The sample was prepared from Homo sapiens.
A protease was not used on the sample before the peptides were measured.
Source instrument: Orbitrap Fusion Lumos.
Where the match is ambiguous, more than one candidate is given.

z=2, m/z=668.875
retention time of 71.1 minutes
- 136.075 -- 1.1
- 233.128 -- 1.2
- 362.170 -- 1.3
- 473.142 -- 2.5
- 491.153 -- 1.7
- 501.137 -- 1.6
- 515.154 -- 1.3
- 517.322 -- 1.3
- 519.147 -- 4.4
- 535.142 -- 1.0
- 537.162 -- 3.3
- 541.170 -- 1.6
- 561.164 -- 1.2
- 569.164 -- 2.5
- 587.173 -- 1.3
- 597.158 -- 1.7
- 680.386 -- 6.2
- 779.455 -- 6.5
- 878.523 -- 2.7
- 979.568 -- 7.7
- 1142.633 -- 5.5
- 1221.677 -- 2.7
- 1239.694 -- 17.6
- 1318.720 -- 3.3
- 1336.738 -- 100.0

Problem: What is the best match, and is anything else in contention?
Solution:
* PPYTVVYFPVR-[-0.9840] - 99%

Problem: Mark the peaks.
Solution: {"517.322": "y4", "680.386": "y5 +Y", "779.455": "y6 +V", "878.523": "y7 +V", "979.568": "y8 +T", "1142.633": "y9 +Y", "1239.694": "y10 +P", "1221.677": "y10-H2O", "1336.738": "precursor", "362.170": "PYT internal", "136.075": "immonium Y"}

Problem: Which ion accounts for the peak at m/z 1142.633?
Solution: The peak at m/z 1142.633 is y9: the last 9 residues (YTVVYFPVR), charge 1+.